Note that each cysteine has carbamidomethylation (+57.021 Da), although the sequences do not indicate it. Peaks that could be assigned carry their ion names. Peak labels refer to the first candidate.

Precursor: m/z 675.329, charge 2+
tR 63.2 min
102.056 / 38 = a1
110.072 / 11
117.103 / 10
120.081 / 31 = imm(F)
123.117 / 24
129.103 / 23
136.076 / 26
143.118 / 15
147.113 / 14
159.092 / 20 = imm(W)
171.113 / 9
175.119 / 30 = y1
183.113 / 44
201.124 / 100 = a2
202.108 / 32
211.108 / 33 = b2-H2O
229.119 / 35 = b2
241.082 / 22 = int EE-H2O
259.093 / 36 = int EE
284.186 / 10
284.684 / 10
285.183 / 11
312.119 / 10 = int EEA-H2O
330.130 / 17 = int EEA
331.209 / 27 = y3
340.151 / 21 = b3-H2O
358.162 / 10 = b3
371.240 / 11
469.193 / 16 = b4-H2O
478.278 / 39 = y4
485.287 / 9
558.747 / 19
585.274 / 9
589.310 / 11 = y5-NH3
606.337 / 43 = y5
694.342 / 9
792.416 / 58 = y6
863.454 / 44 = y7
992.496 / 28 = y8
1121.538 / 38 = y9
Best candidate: EVEEAWQFGVR (high, 99%)
Elemental formula: C61H88N16O19 | Monoisotopic mass: 1348.6412 Da | Bonds covered: 8 of 10 | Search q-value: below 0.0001 | Measured neutral mass: 1348.643 Da

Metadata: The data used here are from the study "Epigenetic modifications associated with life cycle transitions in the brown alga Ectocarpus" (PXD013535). The sample was prepared from Ectocarpus siliculosus. Conditions of this sample: strain: Ec32; material: histones from isolated nuclei; extract: acid-extracted histones, SDS-PAGE gel band, protease digest. The protease here was trypsin. The instrument was Q Exactive HF-X, and the fragmentation method was HCD.